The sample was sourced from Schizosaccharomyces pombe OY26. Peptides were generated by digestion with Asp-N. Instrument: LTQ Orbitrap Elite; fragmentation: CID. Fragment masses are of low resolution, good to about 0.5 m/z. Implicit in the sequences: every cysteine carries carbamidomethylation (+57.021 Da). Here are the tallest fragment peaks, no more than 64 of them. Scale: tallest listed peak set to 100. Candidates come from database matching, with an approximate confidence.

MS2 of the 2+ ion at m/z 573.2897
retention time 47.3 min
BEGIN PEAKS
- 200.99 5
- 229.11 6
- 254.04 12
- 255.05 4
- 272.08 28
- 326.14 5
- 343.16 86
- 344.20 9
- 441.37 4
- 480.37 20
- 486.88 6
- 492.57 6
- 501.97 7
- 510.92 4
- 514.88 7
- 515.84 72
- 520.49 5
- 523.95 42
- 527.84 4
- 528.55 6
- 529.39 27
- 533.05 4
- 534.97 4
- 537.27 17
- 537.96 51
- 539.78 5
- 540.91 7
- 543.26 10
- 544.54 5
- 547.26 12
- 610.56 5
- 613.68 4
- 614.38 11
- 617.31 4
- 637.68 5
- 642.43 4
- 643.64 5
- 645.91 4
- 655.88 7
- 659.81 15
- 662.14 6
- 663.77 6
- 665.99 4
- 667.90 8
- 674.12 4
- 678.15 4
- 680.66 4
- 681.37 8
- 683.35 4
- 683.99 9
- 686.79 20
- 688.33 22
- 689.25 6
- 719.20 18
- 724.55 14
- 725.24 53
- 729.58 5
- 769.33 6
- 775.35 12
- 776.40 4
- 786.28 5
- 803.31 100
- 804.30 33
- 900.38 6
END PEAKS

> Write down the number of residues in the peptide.
A total of 10 residues.

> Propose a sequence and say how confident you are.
{"DLMTRGEPRA": 0.99}

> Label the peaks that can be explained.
[(803.31, "b(7)"), (343.16, "y(3)"), (515.84, "y(9)²⁺"), (804.30, "b(7) M+1"), (529.39, "y(5)"), (775.35, "a(7)"), (769.33, "y(7)-NH3"), (200.99, "a(2)"), (326.14, "y(3)-NH3"), (617.31, "b(5)")]

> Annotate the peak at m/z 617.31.
The ion b(5) accounts for m/z 617.31: the first 5 residues (DLMTR), charge 1+.

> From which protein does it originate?
Probable ATP-citrate synthase subunit 2 (SPAC22A12.16, O13907), residues 385 to 394.